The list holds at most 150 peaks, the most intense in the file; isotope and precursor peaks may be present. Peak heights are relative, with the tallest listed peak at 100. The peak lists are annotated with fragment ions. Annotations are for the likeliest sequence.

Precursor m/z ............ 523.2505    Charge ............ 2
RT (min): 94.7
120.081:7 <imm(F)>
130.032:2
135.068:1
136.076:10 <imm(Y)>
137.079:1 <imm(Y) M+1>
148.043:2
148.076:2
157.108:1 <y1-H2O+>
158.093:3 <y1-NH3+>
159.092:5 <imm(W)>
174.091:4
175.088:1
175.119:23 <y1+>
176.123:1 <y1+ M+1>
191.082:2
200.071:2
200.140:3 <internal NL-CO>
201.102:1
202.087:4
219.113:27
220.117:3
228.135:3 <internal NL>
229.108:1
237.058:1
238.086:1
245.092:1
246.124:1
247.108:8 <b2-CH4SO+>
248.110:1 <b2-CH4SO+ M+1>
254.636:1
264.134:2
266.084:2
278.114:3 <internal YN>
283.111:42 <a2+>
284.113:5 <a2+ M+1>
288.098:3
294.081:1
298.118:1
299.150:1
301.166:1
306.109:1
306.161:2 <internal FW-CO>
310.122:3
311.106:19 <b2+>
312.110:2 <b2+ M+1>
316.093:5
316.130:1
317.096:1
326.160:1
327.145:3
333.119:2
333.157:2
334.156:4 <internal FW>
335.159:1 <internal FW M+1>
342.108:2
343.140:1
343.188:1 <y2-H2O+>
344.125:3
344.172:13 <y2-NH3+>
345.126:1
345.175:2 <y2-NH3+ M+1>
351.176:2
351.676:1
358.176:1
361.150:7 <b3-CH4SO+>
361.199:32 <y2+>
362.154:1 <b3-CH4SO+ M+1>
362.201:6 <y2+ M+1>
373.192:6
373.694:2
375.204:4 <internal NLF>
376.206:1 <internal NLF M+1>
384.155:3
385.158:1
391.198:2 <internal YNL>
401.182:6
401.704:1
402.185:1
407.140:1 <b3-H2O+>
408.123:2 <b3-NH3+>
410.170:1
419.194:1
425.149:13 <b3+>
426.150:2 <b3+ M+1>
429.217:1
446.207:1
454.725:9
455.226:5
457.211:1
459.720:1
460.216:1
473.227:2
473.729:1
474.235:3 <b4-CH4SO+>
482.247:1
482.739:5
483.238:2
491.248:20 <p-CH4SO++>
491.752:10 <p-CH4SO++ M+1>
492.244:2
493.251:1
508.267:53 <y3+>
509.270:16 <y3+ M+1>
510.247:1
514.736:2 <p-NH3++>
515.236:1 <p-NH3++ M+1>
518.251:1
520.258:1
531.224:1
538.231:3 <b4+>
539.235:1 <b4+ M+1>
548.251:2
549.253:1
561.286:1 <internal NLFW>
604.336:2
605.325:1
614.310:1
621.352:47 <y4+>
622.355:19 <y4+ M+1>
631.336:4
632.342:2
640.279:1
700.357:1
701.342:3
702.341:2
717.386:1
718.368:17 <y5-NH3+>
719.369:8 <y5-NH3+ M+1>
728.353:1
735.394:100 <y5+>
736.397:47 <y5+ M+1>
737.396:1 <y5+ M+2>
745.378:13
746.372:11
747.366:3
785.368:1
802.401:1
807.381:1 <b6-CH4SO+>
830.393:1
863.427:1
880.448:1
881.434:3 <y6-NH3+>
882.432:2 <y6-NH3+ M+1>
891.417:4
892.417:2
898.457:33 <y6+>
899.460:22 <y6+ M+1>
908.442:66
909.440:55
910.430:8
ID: M[Oxidation]YNLFWR (confident, 99%)
Mass error: +1.3 ppm | Cleavages seen: 6 of 6 | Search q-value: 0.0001 | Protein match: Sestrin-2 (SESN2, P58004) | Organism: Homo sapiens | Measured neutral mass: 1044.486 Da

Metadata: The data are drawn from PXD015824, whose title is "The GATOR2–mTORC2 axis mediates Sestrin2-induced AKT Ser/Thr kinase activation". Species of origin: Homo sapiens. Sample details: strain: HepG2; material: cell lysate; extract: anti-Flag pull-down; time: 24 h after adenovirus. For digestion, trypsin was used. These are HCD spectra acquired on Orbitrap Fusion.